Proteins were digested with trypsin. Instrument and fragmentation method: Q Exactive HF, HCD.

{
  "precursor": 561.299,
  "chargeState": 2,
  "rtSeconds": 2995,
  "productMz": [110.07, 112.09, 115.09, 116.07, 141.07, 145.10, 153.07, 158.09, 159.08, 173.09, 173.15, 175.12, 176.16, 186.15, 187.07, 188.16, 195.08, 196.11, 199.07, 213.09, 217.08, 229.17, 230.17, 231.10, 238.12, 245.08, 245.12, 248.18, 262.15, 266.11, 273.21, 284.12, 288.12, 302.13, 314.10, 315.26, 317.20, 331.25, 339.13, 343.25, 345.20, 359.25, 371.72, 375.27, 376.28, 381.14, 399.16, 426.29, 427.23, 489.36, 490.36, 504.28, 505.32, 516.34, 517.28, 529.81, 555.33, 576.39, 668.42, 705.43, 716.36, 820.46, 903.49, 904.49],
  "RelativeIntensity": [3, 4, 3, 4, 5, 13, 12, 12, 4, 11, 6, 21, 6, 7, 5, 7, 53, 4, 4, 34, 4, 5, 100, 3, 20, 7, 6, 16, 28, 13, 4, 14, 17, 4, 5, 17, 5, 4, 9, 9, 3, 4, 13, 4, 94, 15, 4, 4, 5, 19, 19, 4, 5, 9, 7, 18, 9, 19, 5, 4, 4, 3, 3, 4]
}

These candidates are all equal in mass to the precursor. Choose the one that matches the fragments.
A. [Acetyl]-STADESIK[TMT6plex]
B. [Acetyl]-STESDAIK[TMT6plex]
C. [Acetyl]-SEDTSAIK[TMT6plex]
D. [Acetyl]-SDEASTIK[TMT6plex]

Candidate A.

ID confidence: 99%
Labelled peaks:
230.17 cleaved tag
376.28 y1
213.09 b2-H2O
576.39 y3
489.36 y2
288.12 internal TAD
284.12 b3-H2O
359.25 y1-NH3
302.13 b3
705.43 y4
820.46 y5
231.10 b2